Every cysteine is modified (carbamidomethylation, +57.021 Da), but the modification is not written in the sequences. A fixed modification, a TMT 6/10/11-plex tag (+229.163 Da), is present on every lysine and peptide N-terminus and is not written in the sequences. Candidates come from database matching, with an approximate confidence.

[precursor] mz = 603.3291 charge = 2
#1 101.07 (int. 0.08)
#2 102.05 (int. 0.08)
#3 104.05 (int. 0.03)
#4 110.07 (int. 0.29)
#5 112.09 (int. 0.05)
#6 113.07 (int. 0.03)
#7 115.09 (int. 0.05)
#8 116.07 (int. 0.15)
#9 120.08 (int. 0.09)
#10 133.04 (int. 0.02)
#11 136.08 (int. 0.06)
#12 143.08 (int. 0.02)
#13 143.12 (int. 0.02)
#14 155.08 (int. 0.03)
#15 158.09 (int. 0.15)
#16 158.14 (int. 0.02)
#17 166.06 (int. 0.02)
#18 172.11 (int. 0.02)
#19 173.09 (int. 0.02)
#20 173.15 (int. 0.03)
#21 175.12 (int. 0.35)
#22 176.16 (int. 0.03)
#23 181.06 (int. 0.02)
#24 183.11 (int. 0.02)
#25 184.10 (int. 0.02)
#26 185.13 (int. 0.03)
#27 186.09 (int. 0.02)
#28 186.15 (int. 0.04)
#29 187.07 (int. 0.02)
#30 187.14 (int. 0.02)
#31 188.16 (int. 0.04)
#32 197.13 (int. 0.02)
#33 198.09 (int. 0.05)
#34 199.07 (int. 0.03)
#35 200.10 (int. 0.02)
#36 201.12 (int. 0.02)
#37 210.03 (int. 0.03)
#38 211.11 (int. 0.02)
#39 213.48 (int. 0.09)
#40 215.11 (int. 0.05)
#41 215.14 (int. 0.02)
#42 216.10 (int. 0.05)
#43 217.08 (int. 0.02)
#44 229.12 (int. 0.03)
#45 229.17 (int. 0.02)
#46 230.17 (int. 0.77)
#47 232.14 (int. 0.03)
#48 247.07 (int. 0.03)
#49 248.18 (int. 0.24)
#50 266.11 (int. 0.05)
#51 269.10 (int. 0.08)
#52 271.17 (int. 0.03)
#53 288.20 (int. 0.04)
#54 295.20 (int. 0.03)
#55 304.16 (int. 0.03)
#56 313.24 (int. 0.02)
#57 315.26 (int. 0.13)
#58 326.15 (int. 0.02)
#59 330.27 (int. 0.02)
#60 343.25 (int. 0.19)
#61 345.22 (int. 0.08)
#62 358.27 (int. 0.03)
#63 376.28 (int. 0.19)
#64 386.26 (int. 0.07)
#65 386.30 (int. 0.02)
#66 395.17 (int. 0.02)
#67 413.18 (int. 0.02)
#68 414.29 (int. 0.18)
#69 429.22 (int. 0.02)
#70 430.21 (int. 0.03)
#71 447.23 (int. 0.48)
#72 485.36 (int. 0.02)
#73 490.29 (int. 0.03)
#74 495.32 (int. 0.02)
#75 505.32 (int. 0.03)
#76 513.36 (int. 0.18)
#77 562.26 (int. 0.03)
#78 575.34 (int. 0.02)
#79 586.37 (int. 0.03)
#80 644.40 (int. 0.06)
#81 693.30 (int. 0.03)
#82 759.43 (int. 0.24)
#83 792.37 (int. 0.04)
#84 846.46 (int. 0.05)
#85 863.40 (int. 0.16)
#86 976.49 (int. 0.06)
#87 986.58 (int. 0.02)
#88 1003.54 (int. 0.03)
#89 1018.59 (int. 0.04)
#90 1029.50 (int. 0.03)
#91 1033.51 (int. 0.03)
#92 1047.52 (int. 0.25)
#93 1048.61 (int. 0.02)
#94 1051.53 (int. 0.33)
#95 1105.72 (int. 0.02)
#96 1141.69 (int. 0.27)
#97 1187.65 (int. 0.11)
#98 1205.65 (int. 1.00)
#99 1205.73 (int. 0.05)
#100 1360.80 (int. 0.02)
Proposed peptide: LAVMDSQGR
ID confidence: very strong, 99%
Also possible: none close
Molecular formula: C47[13C]4H89N14[15N]O16S
Error: -0.0 ppm
Bond coverage: 8 of 8
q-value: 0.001
Measured neutral mass: 1204.644 Da
Residues whose order the peaks leave open: none
Annotation:
* 175.12 = y1
* 232.14 = y2
* 447.23 = y4
* 562.26 = y5
* 693.30 = y6
* 792.37 = y7
* 863.40 = y8
* 343.25 = b1
* 414.29 = b2
* 513.36 = b3
* 644.40 = b4
* 759.43 = b5
* 846.46 = b6
* 158.09 = y1-NH3
* 215.11 = y2-NH3
* 429.22 = y4-H2O
* 430.21 = y4-NH3
* 315.26 = a1
* 386.30 = a2
* 485.36 = a3
* 1205.65 = precursor
* 101.07 = immonium Q
* 104.05 = immonium M
* 112.09 = immonium R-NH3
* 230.17 = intact tag

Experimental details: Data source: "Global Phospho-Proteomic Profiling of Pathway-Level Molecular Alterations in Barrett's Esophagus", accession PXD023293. The sample was prepared from Homo sapiens. Conditions of this sample: material: esophageal biopsy; multiplexed: Barrett's esophagus, paired adjacent normal and non-Barrett's control biopsies. Digestion protease: trypsin. The spectra were recorded on Q Exactive HF-X. Peaks come from MaxQuant's processed lists, in which most multiply charged fragments are given as 1+.